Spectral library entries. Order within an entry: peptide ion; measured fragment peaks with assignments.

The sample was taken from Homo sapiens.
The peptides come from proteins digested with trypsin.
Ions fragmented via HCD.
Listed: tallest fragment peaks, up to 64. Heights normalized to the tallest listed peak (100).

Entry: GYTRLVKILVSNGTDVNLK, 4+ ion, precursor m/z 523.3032
> 129.10 68 <y1-H2O+>
> 130.09 18 <y1-NH3+>
> 133.09 9
> 136.08 44 <immonium Y>
> 147.11 28 <y1+>
> 185.16 34 <internal LV-CO>
> 187.11 26 <internal VS>
> 193.10 49 <a2+>
> 197.16 8
> 199.18 24 <internal IL-CO>
> 200.14 9
> 210.09 9
> 213.16 14 <internal LV>
> 214.12 12 <internal VN>
> 215.10 7 <internal DV>
> 215.14 8
> 227.17 22 <internal IL>
> 228.10 7
> 242.18 10 <y2-H2O+>
> 249.16 10
> 260.20 19 <y2+>
> 297.12 13
> 315.13 7
> 322.69 4
> 325.11 4
> 329.14 25 <internal DVN>
> 331.70 21
> 350.98 9
> 355.27 9 <internal KIL>
> 357.21 14 <y3-NH3+>
> 364.70 15 <y7-H2O++>
> 374.24 49 <y3+>
> 398.79 5
> 404.20 31
> 452.29 14
> 454.34 17 <internal LVKI>
> 456.72 8
> 457.28 30 <b8-H2O++>
> 466.29 38 <b8++>
> 473.31 57 <y4+>
> 478.24 28 <b4+>
> 493.31 8
> 508.83 12
> 558.87 8
> 563.33 4 <a5+>
> 588.33 89 <y5+>
> 591.32 25 <b5+>
> 598.40 11
> 619.38 4
> 619.89 5
> 660.38 9
> 662.40 33 <a6+>
> 672.38 11 <b6-H2O+>
> 689.38 11 <y6+>
> 690.39 100 <b6+>
> 707.41 17
> 728.39 15 <y7-H2O+>
> 746.40 9 <y7+>
> 818.48 45 <b7+>
> 842.44 7
> 912.44 15
> 929.46 16 <y9-H2O+>
> 932.58 8
> 1044.66 4 <b9+>
P(correct): 0.99

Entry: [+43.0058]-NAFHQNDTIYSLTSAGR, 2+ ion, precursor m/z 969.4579
> 110.07 100 <immonium H>
> 120.08 18 <immonium F>
> 129.10 13
> 136.08 16 <immonium Y>
> 147.11 10
> 158.06 19 <b1+>
> 158.09 9 <y1-NH3+>
> 175.12 18 <y1+>
> 186.09 9
> 195.09 7
> 229.09 61 <b2+>
> 238.09 52
> 257.14 7 <internal FH-CO>
> 266.13 18 <internal HQ>
> 285.13 11 <internal FH>
> 309.17 8
> 337.16 31
> 376.16 8 <b3+>
> 390.21 13 <y4+>
> 438.21 15
> 470.22 11
> 485.22 10 <a4+>
> 491.26 18 <y5+>
> 495.20 8 <internal HQND>
> 496.20 9 <b4-NH3+>
> 513.22 27 <b4+>
> 530.25 8
> 598.27 11
> 604.34 10 <y6+>
> 641.28 12 <b5+>
> 681.30 18
> 691.37 22 <y7+>
> 734.44 10
> 752.33 18
> 764.37 13
> 764.86 7
> 772.87 8 <y14-H2O++>
> 773.37 10 <y14-NH3++>
> 781.88 61 <y14++>
> 846.90 8 <y15-NH3++>
> 854.44 40 <y8+>
> 855.42 24 <y15++>
> 891.44 9
> 939.44 23
> 947.96 41
> 952.43 9
> 960.95 26 <precursor-NH3++>
> 962.47 14
> 967.52 15 <y9+>
> 975.55 42
> 1068.57 43 <y10+>
> 1183.60 26 <y11+>
> 1184.58 11
> 1185.70 16
> 1186.68 11
> 1280.61 8 <y12-NH3+>
> 1297.64 80 <y12+>
> 1371.73 7
> 1407.69 13 <y13-H2O+>
> 1408.67 33 <y13-NH3+>
> 1409.69 13
> 1425.70 75 <y13+>
> 1562.76 35 <y14+>
> 1600.85 10
P(correct): 0.99

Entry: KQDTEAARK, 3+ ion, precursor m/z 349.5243
> 101.07 13 <immonium Q>
> 101.11 6 <a1+>
> 102.06 61 <immonium E>
> 110.07 19
> 115.09 6
> 129.07 6
> 129.10 52 <y1-H2O+>
> 130.05 14
> 130.09 16 <y1-NH3+>
> 147.11 30 <y1+>
> 171.08 7
> 175.12 16
> 181.06 6
> 186.09 6
> 205.12 10
> 205.60 13
> 218.15 6
> 223.15 56 <y4++>
> 226.08 6
> 240.13 9 <b2-NH3+>
> 244.09 6 <internal QD>
> 246.16 13
> 254.87 15
> 262.08 8
> 272.17 25
> 272.88 6
> 278.66 15 <y5-H2O++>
> 303.16 7
> 303.21 9 <y2+>
> 312.16 8
> 317.19 25
> 329.18 8
> 331.66 7
> 337.85 10
> 338.19 10 <y6++>
> 341.14 13
> 343.85 43 <precursor-NH3+++>
> 354.14 6
> 355.16 12 <b3-NH3+>
> 372.19 10 <b3+>
> 374.25 50 <y3+>
> 386.20 13
> 395.70 10 <y7++>
> 409.23 15
> 438.20 14
> 441.72 8 <b8-H2O++>
> 442.22 11 <b8-NH3++>
> 445.29 100 <y4+>
> 450.73 19 <b8++>
> 451.22 31 <y8-NH3++>
> 455.22 14 <b4-H2O+>
> 456.21 18 <b4-NH3+>
> 457.24 9
> 459.74 13 <y8++>
> 460.24 14
> 473.23 19 <b4+>
> 474.26 6
> 512.28 8
> 556.32 11 <y5-H2O+>
> 571.28 8
> 574.33 13 <y5+>
> 585.24 7 <b5-NH3+>
> 602.28 11 <b5+>
> 675.38 6 <y6+>
P(correct): 0.99